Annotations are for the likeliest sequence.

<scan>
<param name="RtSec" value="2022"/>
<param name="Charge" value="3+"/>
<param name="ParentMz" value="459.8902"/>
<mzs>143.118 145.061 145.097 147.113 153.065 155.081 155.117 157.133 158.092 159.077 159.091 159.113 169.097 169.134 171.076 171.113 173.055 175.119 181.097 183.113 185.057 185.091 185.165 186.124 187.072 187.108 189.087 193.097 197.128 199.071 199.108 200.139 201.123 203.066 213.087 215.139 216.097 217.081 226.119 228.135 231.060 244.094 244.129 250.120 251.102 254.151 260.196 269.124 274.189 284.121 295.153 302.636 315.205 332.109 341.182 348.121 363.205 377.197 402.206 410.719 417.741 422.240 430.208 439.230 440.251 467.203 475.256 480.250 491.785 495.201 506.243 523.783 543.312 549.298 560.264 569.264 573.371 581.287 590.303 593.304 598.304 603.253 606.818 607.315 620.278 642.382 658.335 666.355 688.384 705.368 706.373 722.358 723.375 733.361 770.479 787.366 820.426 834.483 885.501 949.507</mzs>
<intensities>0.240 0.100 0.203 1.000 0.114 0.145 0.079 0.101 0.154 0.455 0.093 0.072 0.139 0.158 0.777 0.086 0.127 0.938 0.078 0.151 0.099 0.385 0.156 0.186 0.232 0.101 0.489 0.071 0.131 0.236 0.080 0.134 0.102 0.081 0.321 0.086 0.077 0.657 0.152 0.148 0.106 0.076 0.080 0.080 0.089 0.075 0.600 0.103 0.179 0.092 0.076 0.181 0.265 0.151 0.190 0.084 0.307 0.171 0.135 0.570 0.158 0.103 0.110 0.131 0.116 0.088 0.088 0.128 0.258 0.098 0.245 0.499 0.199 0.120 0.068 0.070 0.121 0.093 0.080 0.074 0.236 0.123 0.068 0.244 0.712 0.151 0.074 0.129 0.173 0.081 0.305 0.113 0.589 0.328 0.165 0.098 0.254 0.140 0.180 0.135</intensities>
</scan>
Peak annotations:
147.113,y1
217.081,b2
260.196,y2
523.783,y9 2+
189.087,a2
706.373,y6
491.785,y9-CH4SO 2+
607.315,y5
199.071,b2-H2O
543.312,y5-CH4SO
341.182,int PDK
885.501,y8-CH4SO
770.479,y7-CH4SO
417.741,y7 2+
332.109,b3
642.382,y6-CH4SO
834.483,y7
949.507,y8
549.298,y10-CH4SO 2+
440.251,int PDKV
581.287,y10 2+
475.256,y8 2+
348.121,int M[Oxidation]AE
295.153,y5-H2O 2+
Potential peptides:
1. TDDPDKVM[Oxidation]AELK, 99%
Mods: oxidation on M8
Precursor error: -0.4 ppm
Cleavages seen: 8 of 11
From protein: ABC-type transporter, periplasmic component (Rmet_3518, Q1LHI6)
Position in protein: 325-336
Residues whose order the peaks leave open: T1-D2, M8-E10

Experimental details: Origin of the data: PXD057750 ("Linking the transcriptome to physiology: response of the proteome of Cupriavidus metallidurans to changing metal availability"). The sample was sourced from Cupriavidus metallidurans CH34. Sample details: medium: Tris-buffered mineral salt medium with sodium gluconate. The peptides result from digestion with trypsin. The instrument was Orbitrap Exploris 480, and the fragmentation method was HCD.